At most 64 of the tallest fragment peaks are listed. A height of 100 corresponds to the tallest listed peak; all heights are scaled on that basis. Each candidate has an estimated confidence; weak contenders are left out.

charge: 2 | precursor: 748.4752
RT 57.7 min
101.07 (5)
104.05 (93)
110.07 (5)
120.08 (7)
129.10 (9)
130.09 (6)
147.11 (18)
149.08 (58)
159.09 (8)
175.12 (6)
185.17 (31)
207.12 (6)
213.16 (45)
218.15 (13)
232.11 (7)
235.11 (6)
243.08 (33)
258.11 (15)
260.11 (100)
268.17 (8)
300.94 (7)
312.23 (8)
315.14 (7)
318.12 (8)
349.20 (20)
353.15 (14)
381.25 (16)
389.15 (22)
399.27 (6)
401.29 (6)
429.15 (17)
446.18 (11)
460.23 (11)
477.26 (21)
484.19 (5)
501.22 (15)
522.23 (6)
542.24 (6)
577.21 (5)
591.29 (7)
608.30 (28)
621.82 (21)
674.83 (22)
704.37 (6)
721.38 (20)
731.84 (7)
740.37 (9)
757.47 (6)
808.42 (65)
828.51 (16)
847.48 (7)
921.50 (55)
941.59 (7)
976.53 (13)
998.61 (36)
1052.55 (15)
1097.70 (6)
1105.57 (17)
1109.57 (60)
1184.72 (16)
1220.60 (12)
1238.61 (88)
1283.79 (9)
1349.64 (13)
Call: VIVSVGLAQNLAALK (confident)
Modified residues: none; Molecular formula: C68H122N18O19; Calculated mass: 1494.9134 Da; Error: +15.0 ppm; Explained intensity: 19%; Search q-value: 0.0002; Observed mass: 1494.936 Da
Ions assigned: 147.11 [y1+ +K], 757.47 [y7+], 828.51 [y8+ +A], 941.59 [y9+ +L], 998.61 [y10+ +G], 1184.72 [y12+ +SV], 1283.79 [y13+ +V], 213.16 [b2+ +VI], 312.23 [b3+ +V], 399.27 [b4+ +S], 129.10 [y1-H2O+], 130.09 [y1-NH3+], 381.25 [b4-H2O+], 185.17 [a2+], 101.07 [imm. Q]
Likely co-fragmented peptide: MQEGMLSLMQMAK/2 at m/z 749.36, with 218.15 [y2+], 260.11 [b2+], 349.20 [y3+], 389.15 [b3+], 446.18 [b4+], 477.26 [y4+], 608.30 [y5+], 721.38 [y6+], 808.42 [y7+], 921.50 [y8+], 1052.55 [y9+], 1109.57 [y10+], 1238.61 [y11+]

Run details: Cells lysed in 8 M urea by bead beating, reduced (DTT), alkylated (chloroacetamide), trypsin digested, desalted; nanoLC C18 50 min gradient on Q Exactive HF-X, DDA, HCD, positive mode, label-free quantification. The sample: material: bacterial cells; medium: meat simulation medium; time: exponential growth phase. Protein digestion was performed with trypsin. MS/MS on Q Exactive HF-X, fragmentation by HCD.